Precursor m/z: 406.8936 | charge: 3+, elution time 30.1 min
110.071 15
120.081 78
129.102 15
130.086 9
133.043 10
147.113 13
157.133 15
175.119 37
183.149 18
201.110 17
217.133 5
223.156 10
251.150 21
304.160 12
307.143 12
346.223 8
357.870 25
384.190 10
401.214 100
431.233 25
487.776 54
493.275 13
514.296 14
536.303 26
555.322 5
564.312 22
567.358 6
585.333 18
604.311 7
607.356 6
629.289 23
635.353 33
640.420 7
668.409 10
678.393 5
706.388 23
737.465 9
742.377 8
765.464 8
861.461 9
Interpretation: FPLTRPSLC[Carbamidomethyl]K, almost certain
Modified residues: carbamidomethylation on C9
Calculated mass: 1217.6591 Da
Explained intensity: 51%
Residues the ladder does not order: T4-R5, P6-L8
Fragment ions: 147.113 [y1]; 307.143 [y2]; 604.311 [y5]; 861.461 [y7]; 431.233 [y7^2]; 487.776 [y8^2]; 536.303 [y9^2]; 357.870 [y9^3]; 129.102 [y1-H2O]; 130.086 [y1-NH3]; 217.133 [a2]; 401.214 [parent-NH3^3]; 120.081 [F immonium]; 133.043 [C(cam) immonium]

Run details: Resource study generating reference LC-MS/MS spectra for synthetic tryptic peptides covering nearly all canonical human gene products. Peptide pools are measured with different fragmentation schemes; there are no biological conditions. Recorded for this sample: run type: standard. MS2 fragmentation method: HCD. Material: synthetic peptides.